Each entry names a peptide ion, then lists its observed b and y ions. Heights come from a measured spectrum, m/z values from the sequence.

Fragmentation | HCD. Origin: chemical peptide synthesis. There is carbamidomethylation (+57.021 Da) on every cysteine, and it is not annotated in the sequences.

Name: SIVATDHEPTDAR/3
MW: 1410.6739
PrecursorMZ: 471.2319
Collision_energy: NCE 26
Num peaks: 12
175.119 4 y1
201.123 39 b2
246.156 52 y2
300.192 5 b3
413.196 4 y7^2
470.710 2 y8^2
521.233 9 y9^2
556.752 34 y10^2
559.283 13 y5
606.286 100 y11^2
688.326 6 y6
825.385 2 y7

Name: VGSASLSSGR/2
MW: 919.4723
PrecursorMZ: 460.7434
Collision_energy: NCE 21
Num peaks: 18
157.097 25 b2
232.140 3 y2
244.129 16 b3
303.664 3 y6^2
315.166 18 b4
319.172 12 y3
382.698 19 y8^2
402.198 16 b5
406.204 56 y4
411.209 8 y9^2
515.282 10 b6
519.289 41 y5
602.314 2 b7
606.321 100 y6
677.358 24 y7
746.368 2 b9
764.390 42 y8
821.411 52 y9

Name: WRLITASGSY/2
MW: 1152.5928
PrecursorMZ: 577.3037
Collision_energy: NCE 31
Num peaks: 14
182.081 100 y1
269.113 49 y2
326.135 5 y3
343.188 6 b2
413.167 10 y4
443.251 3 b8^2
486.767 4 b9^2
569.356 26 b4
585.251 4 y6
670.404 16 b5
741.441 34 b6
828.473 35 b7
885.494 56 b8
972.526 49 b9

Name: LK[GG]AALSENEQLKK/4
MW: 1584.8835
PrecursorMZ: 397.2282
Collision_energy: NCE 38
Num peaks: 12
147.113 100 y1
275.208 63 y2
356.229 20 b2
388.292 28 y3
427.266 36 b3
488.259 19 y8^2
498.303 38 b4
516.350 29 y4
645.393 25 y5
759.436 53 y6
888.479 16 y7
975.511 44 y8

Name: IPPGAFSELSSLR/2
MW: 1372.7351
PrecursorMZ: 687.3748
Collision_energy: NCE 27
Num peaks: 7
211.144 13 b2
582.306 12 y11^2
630.833 100 y12^2
791.426 2 y7
938.494 2 y8
1066.553 2 y10
1163.605 28 y11

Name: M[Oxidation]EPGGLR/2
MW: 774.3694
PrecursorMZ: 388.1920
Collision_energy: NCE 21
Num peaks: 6
175.119 1 y1
250.153 20 y5^2
277.085 28 b2
402.246 5 y4
499.299 100 y5
628.341 3 y6

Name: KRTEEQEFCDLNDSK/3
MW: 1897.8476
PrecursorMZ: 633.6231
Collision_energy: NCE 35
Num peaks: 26
147.113 26 y1
234.145 96 y2
258.150 2 b4^2
285.203 8 b2
322.672 16 b5^2
349.172 35 y3
386.251 2 b3
386.701 18 b6^2
426.182 6 y7^2
451.222 33 b7^2
463.215 57 y4
499.716 5 y8^2
515.294 27 b4
524.757 12 b8^2
576.299 58 y5
644.336 55 b5
662.285 12 b10^2
691.326 76 y6
772.395 43 b6
833.362 11 b13^2
851.356 100 y7
901.437 72 b7
998.425 44 y8
1048.506 13 b8
1127.467 12 y9
1323.563 6 b10

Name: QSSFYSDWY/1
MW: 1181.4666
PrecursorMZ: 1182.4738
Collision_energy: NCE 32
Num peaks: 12
182.081 2 y1
216.098 100 b2
303.130 61 b3
368.160 39 y2
450.198 31 b4
483.187 3 y3
570.219 3 y4
613.262 11 b5
700.294 5 b6
733.283 5 y5
815.321 11 b7
1001.400 6 b8

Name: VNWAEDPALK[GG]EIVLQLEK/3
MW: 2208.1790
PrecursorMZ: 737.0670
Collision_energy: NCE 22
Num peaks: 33
147.113 2 y1
214.119 40 b2
276.155 3 y2
389.239 4 y3
400.198 18 b3
471.235 8 b4
517.298 7 y4
600.278 5 b5
607.361 12 y9^2
619.812 4 b10^2
630.382 12 y5
663.903 6 y10^2
684.333 8 b11^2
715.305 7 b6
729.451 23 y6
740.875 6 b12^2
747.948 29 y12^2
790.409 4 b13^2
805.462 16 y13^2
842.535 9 y7
846.951 2 b14^2
869.983 39 y14^2
883.394 3 b8
905.501 65 y15^2
910.981 1 b15^2
967.523 1 b16^2
971.577 10 y8
996.479 5 b9
998.541 100 y16^2
1032.044 1 b17^2
1055.563 9 y17^2
1213.715 2 y9
1367.659 1 b11

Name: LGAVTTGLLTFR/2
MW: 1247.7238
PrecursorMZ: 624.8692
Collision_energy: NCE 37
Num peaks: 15
171.113 96 b2
175.119 18 y1
242.150 98 b3
322.187 7 y2
341.218 3 b4
423.235 14 y3
442.266 2 b5
536.319 18 y4
649.403 9 y5
706.425 45 y6
807.472 49 y7
908.520 100 y8
1007.588 18 y9
1078.625 6 y10
1135.647 16 y11

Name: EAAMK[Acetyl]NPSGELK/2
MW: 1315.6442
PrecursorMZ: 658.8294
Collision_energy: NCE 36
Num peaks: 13
147.113 23 y1
201.087 28 b2
260.197 22 y2
272.124 24 b3
389.239 4 y3
446.261 12 y4
533.293 13 y5
594.308 10 y11^2
630.346 100 y6
744.389 50 y7
914.494 34 y8
1045.535 11 y9
1116.572 5 y10

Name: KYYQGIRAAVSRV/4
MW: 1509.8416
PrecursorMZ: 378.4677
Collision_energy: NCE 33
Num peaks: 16
118.086 19 y1
230.648 1 y4^2
274.187 5 y2
292.166 17 b2
310.194 2 y9^3
361.219 77 y3
379.735 13 y7^2
436.277 14 y8^2
455.229 16 b3
460.288 15 y4
464.788 100 y9^2
490.769 4 b8^2
526.288 5 b9^2
528.817 7 y10^2
531.325 6 y5
602.362 9 y6

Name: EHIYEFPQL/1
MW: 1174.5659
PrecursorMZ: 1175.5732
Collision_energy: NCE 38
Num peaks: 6
260.160 3 y2
267.109 100 b2
357.213 10 y3
380.193 62 b3
543.256 8 b4
672.299 6 b5

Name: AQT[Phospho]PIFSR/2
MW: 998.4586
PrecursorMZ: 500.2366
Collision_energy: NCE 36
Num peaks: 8
175.119 14 y1
200.103 18 b2
262.151 10 y2
310.182 11 y5^2
381.117 5 b3
409.219 37 y3
522.303 26 y4
619.356 100 y5